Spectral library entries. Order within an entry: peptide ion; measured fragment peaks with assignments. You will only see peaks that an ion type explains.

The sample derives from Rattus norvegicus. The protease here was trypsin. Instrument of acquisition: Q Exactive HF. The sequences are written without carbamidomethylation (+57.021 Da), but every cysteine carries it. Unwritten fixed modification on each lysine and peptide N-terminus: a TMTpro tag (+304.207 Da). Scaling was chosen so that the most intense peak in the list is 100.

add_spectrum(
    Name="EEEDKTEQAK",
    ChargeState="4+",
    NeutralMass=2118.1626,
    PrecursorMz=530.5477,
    mz=[203.1027,213.0870,226.1635,231.0976,305.2145,406.2623,434.2571,451.3200,522.3571,535.3044,545.2877,548.3365,563.2995,632.4050,633.3894,650.4160,664.3475,674.3329,692.3424,761.4514,779.4592,789.3593,807.3687,1211.6774,1221.6617,1239.6711,1312.7245,1322.7086,1340.7196,1441.7675,1451.7505,1469.7615],
    intensity=[7,6,6,13,59,5,43,81,82,6,5,7,55,18,28,39,4,4,31,4,8,3,37,21,11,100,14,49,41,12,6,32],
    assignment=["TE-CO internal","TE-H2O internal","y1^2","TE internal","cleaved tag","a1","b1","y1","y2","a2","b2-H2O","DK internal","b2","y3-H2O","y3-NH3","y3","a3","b3-H2O","b3","y4-H2O","y4","b4-H2O","b4","a5","b5-H2O","b5","a6","b6-H2O","b6","a7","b7-H2O","b7"]
)
Chance of being right: 99%

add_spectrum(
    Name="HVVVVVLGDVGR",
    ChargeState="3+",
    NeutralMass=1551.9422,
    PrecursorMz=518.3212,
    mz=[110.0712,158.0924,171.1492,175.1189,199.1441,215.1139,221.6403,286.1394,305.2138,314.1824,331.2090,385.2080,414.2785,442.2734,446.2356,503.2574,513.3470,541.3420,612.4155,616.3416,640.4103,711.4837,715.4101,739.4788,814.4784,838.5471,913.5465,1012.6159],
    intensity=[15,5,14,13,11,6,24,6,9,4,45,3,9,85,4,36,13,100,24,47,98,10,49,63,42,12,35,7],
    assignment=["imm. H","y1-NH3","VV-CO internal","y1","VV internal","y2-NH3","b1^2","LGD internal","cleaved tag","y3-NH3","y3","VLGD internal","a1","b1","y4","y5","a2","b2","a3","y6","b3","a4","y7","b4","y8","b5","y9","y10"]
)
Chance of being right: 99%

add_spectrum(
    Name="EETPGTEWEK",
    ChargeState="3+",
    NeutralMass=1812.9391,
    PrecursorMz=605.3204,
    mz=[155.0814,159.0916,213.0869,231.0973,238.1185,256.1295,288.1342,298.1180,305.2144,316.1292,357.1767,385.1716,434.2567,451.3196,562.3513,563.2992,575.8065,580.3621,636.3517,646.3364,664.3469,749.4148,766.4413,800.4097,818.4205,877.4742,891.4739,895.4842,901.4583,919.4682,1020.5167,1030.5010,1048.5112,1053.5529,1234.5907],
    intensity=[9,69,3,3,23,8,4,4,8,3,3,6,14,65,18,38,2,69,13,18,100,11,39,2,19,4,4,6,15,11,6,14,31,3,2],
    assignment=["PG internal","imm. W","ET-H2O internal","ET internal","TPG-H2O internal","TPG internal","EW-CO internal","EW-H2O internal","cleaved tag","EW internal","TPGT internal","ETPG internal","b1","y1","y2-H2O","b2","y7^2","y2","a3","b3-H2O","b3","y3-NH3","y3","b5-H2O","b5","y4-H2O","a6","y4","b6-H2O","b6","a7","b7-H2O","b7","y6","b8"]
)
Chance of being right: 99%

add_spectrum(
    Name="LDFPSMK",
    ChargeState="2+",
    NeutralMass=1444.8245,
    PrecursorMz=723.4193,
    mz=[120.0808,305.2143,390.3034,418.2982,451.3197,533.3251,582.3600,652.3987,669.3924,680.3936,714.4136,748.4357,766.4448,777.4460,836.4834,846.4683,864.4778,913.5131,967.5237,977.5068,995.5179,1028.5402],
    intensity=[3,21,13,25,31,92,17,18,10,49,3,4,100,6,3,3,14,52,5,4,11,24],
    assignment=["imm. F","cleaved tag","a1","b1","y1","b2","y2","a3","y3","b3","prec-H2O^2","y4-H2O","y4","b4","a5","b5-H2O","b5","y5","a6","b6-H2O","b6","y6"]
)
Chance of being right: 99%

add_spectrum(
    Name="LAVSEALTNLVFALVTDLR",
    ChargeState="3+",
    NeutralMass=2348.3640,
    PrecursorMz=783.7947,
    mz=[120.0807,175.1189,197.1284,199.0711,200.1391,215.1389,216.0978,217.0817,228.1342,288.1188,288.2029,318.1812,329.1816,332.1965,403.2280,418.2982,431.2651,489.3353,504.2776,588.4036,603.3457,657.4250,675.4357,716.4298,776.4811,786.4674,804.4781,857.5040,875.5149,934.5347,988.5989,1033.6034,1071.6367,1089.6467,1146.6880,1185.6753,1203.6881,1260.7303,1316.7731,1344.7552,1361.7769],
    intensity=[7,7,5,6,2,2,7,4,3,2,36,2,6,2,3,7,2,13,7,33,12,20,17,18,2,29,50,4,100,82,28,51,30,25,13,11,7,15,35,3,13],
    assignment=["imm. F","y1","LT-H2O internal","SE-H2O internal","NL-CO internal","LT internal","TN internal","SE internal","NL internal","SEA internal","y2","VFA internal","LTN internal","FAL internal","y3","b1","LVFA internal","b2","y4","b3","y5","b4-H2O","b4","y6","a5","b5-H2O","b5","b6-H2O","b6","y8","b7","y9","b8-H2O","b8","y10","b9-H2O","b9","y11","b10","y12-NH3","y12"]
)
Chance of being right: 99%

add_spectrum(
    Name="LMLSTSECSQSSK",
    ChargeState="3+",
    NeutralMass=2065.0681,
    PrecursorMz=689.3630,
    mz=[199.0713,216.0977,217.0818,248.0699,305.2144,368.2191,376.1285,390.3037,418.2983,451.3197,538.3519,549.3390,607.3744,625.3838,634.4276,662.4228,731.4442,736.4151,749.4551,753.4428,832.4917,840.4741,850.5023,919.5237,937.5342,1000.5042,1038.5824,1048.5667,1066.5773,1198.6160,1226.6060],
    intensity=[11,11,8,6,17,6,6,9,47,47,69,64,5,100,6,78,30,17,57,20,34,25,31,40,22,10,8,23,44,11,9],
    assignment=["SE-H2O internal","SQ internal","SE internal","CS internal","cleaved tag","y4-H2O^2","CSQ internal","a1","b1","y1","y2","b2","y3-H2O","y3","a3","b3","b4-H2O","y4-NH3","b4","y4","b5-H2O","y5","b5","b6-H2O","b6","y6","a7","b7-H2O","b7","a8","b8"]
)
Chance of being right: 99%